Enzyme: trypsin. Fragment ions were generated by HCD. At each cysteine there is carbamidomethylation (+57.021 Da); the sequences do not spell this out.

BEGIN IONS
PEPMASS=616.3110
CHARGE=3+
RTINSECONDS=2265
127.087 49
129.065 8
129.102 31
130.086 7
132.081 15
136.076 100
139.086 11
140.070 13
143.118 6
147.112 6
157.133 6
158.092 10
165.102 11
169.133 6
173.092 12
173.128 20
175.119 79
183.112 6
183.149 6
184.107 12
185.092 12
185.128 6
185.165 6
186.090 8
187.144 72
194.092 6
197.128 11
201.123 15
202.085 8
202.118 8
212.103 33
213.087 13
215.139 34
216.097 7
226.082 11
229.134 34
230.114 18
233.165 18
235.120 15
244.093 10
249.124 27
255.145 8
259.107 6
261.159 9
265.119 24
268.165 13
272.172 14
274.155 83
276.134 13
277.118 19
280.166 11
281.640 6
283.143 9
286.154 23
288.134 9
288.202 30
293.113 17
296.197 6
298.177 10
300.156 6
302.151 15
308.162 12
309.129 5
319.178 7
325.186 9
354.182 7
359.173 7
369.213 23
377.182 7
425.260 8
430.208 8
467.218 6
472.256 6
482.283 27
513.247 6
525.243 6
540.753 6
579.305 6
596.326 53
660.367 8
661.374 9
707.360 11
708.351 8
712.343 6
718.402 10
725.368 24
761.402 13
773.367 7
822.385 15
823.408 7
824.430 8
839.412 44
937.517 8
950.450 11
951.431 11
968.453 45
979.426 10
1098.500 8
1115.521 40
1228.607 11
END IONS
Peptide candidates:
1) NKFQTLFENENGHIR (firm)
PTMs: none
Calculated monoisotopic mass: 1845.9122 Da
Mass error: -0.6 ppm
Intensity explained: 28%
Cleavages seen: 10 of 14
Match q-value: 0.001
Measured neutral mass: 1845.911 Da
Fragment ions:
ion	m/z
y1	175.119
y2	288.202
y3	425.260
y4	482.283
y5	596.326
y6	725.368
y7	839.412
y8	968.453
y9	1115.521
y10	1228.607
y1-NH3	158.092
y6-H2O	707.360
y6-H2O²⁺	354.182
y7-NH3	822.385
y8-H2O	950.450
y8-NH3	951.431
y9-NH3	1098.500
NGH internal	309.129
FQT-H2O internal	359.173
FQT internal	377.182